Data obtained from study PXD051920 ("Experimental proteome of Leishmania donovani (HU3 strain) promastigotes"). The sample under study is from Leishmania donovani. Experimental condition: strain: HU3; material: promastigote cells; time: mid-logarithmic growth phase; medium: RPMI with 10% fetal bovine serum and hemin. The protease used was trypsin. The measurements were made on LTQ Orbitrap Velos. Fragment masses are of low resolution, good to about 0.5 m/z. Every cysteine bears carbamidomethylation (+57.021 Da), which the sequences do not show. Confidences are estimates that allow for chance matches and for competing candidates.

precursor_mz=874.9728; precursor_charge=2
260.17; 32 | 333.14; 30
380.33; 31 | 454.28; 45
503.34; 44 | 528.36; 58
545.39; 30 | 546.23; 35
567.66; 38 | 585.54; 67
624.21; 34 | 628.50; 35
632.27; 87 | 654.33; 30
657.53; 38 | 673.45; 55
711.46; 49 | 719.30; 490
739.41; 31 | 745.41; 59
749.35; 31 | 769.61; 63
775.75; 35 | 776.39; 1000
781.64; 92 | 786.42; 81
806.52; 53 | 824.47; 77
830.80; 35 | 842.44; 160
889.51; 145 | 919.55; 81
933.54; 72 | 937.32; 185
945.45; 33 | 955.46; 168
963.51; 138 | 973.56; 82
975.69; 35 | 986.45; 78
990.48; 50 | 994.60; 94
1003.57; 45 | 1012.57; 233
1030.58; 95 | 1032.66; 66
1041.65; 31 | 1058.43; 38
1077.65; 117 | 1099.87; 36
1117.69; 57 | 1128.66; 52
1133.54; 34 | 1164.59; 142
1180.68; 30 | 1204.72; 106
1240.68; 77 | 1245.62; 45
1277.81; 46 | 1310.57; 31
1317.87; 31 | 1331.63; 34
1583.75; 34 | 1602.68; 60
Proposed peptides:
- TVASLISSTLGPCAMLK (99%)
Formula: C75H133N19O24S2
Theoretical neutral mass: 1747.9212 Da
Precursor error: +5.6 ppm
Share of listed intensity explained: 53%
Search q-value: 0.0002
Observed mass: 1747.931 Da
Stretches of unproven order: V2-A3, S4-L5, P12-M15, L16-K17
What each peak is:
260.17	y2+
454.28	b5-H2O+
654.33	b7-H2O+
719.30	y6+
739.41	y14++
776.39	y7+
824.47	y16++
842.44	b9-H2O+
889.51	y8+
955.46	b10-H2O+
973.56	b10+
990.48	y9+
1012.57	b11-H2O+
1030.58	b11+
1077.65	y10+
1164.59	y11+
1277.81	y12+